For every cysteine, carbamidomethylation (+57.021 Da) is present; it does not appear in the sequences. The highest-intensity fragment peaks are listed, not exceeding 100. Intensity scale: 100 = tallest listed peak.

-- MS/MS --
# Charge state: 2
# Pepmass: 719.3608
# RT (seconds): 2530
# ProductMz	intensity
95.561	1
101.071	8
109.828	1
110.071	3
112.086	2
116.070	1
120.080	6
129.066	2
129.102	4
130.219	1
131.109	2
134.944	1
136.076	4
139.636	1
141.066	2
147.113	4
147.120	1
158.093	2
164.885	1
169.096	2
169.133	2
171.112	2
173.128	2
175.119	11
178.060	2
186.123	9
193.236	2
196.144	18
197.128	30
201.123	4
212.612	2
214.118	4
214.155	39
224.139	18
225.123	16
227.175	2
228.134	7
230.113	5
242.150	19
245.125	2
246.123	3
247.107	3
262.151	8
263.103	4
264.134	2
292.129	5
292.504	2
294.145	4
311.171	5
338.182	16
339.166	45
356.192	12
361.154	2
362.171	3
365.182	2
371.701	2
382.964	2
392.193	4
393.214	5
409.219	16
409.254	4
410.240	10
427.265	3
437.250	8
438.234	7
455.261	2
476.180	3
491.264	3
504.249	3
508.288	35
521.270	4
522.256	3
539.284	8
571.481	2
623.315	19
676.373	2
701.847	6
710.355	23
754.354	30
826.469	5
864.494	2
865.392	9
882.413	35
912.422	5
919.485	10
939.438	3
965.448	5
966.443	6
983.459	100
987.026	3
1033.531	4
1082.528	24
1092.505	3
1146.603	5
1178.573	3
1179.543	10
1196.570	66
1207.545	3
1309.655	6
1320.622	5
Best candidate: QLNVTQMDVFSR
Chance of being right: 99%
Runners-up: none found
Mods: none; Elemental formula: C61H100N18O20S; Theoretical neutral mass: 1436.7082 Da; Precursor mass error: -0.8 ppm; Intensity explained: 76%; Cleavages seen: 11 of 11; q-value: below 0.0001; Measured neutral mass: 1436.707 Da
Annotation:
- 101.071: a1
- 112.086: imm. R-NH3
- 120.080: imm. F
- 158.093: y1-NH3
- 173.128: int. VT-CO
- 175.119: y1
- 186.123: int. NV-CO
- 201.123: int. VT
- 214.118: int. NV
- 214.155: a2
- 224.139: b2-H2O
- 225.123: b2-NH3
- 228.134: int. LN
- 230.113: int. TQ
- 242.150: b2
- 245.125: y2-NH3
- 262.151: y2
- 338.182: b3-H2O
- 339.166: b3-NH3
- 356.192: b3
- 361.154: int. TQM
- 362.171: int. DVF
- 392.193: y3-NH3
- 409.219: y3
- 427.265: a4
- 437.250: b4-H2O
- 438.234: b4-NH3
- 455.261: b4
- 476.180: int. TQMD
- 491.264: y4-NH3
- 508.288: y4
- 539.284: b5-NH3
- 623.315: y5
- 710.355: p-H2O++
- 754.354: y6
- 865.392: y7-NH3
- 882.413: y7
- 912.422: b8-H2O
- 965.448: y8-H2O
- 966.443: y8-NH3
- 983.459: y8
- 1082.528: y9
- 1179.543: y10-NH3
- 1196.570: y10
- 1309.655: y11

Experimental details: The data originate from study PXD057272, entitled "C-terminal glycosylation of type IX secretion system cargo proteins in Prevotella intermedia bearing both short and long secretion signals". The sample was obtained from Prevotella intermedia ATCC 25611 = DSM 20706. The sample: strain: ATCC 25611; medium: brain-heart infusion and tryptic soy broth with hemin, vitamin K and cysteine; time: 24 h growth. Protein digestion was performed with trypsin. Instrument of acquisition: Orbitrap Fusion Lumos.